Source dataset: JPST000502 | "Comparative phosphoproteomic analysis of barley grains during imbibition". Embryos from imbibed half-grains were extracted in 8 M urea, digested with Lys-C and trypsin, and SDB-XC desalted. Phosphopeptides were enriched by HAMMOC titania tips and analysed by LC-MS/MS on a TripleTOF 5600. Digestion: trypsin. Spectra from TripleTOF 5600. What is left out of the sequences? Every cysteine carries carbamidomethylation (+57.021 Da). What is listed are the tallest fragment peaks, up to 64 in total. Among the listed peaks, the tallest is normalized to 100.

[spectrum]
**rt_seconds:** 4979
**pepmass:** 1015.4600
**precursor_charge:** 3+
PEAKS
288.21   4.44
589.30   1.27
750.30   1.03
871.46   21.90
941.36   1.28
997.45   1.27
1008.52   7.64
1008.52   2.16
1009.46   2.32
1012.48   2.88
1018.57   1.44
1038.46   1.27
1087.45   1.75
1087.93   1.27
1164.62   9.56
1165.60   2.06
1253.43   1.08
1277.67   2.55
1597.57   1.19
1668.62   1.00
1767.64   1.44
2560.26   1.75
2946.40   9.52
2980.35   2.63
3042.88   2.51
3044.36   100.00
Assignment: (+42.01)-M(+15.99)QS(+79.97)PSHYQSSYYAVLGVHPGASAAEIR
Posterior probability: 75%
Other candidates: (+42.01)-M(+15.99)QSPS(+79.97)HYQSSYYAVLGVHPGASAAEIR - 5%
The doubt is over which residue is modified.
Fragment annotation (best match): 288.21 [y2+]; 750.30 [b12-H3PO4++]; 871.46 [y9+]; 1008.52 [y10+]; 1009.46 [precursor-H2O+++]; 1038.46 [b18-H3PO4++]; 1087.45 [b18++]; 1164.62 [y12+]; 1253.43 [b10-H2O+]; 1277.67 [y13+]; 1597.57 [b12+]; 1668.62 [b13+]; 1767.64 [b14+]; 2560.26 [y24+]; 3044.36 [precursor+]